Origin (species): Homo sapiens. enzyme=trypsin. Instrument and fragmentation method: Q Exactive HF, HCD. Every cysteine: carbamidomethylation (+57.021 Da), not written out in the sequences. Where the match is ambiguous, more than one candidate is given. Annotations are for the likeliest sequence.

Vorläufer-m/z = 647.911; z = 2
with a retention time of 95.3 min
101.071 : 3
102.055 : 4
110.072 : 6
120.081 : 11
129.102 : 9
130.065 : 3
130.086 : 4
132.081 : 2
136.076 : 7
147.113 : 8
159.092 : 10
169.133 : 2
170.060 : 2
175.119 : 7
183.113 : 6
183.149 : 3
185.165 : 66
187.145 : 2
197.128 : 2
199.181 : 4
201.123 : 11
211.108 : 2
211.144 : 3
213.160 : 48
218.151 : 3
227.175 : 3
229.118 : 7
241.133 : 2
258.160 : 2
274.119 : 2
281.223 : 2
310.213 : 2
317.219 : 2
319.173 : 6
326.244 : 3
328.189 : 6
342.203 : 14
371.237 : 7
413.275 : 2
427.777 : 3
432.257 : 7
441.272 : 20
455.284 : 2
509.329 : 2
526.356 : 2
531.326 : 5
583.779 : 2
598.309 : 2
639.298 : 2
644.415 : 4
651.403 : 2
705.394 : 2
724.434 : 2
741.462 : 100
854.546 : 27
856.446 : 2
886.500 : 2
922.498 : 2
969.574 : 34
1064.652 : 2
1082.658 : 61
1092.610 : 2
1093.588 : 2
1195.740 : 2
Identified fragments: 175.119: y1, 183.149: internal-LP-CO, 185.165: a2, 199.181: internal-IL-CO, 201.123: internal-LD-CO, 211.144: internal-LP, 213.160: b2, 227.175: internal-IL, 229.118: internal-LD, 310.213: internal-PLV, 319.173: y3, 326.244: b3, 342.203: internal-ILD, 371.237: y7²⁺, 413.275: a4, 427.777: y8²⁺, 432.257: y4, 441.272: b4, 455.284: internal-ILDL, 531.326: y5, 644.415: y6, 651.403: b6, 724.434: y7-NH3, 741.462: y7, 854.546: y8, 969.574: y9, 1064.652: y10-H2O, 1082.658: y10, 1195.740: y11
Likeliest peptide: VILDLPLVIGSR, 0.99
Share of listed intensity explained: 78%
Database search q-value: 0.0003
Source protein: Thioredoxin-interacting protein (TXNIP, Q9H3M7)
Organism: Homo sapiens
Observed mass: 1293.807 Da
Residues the ladder does not order: G10-S11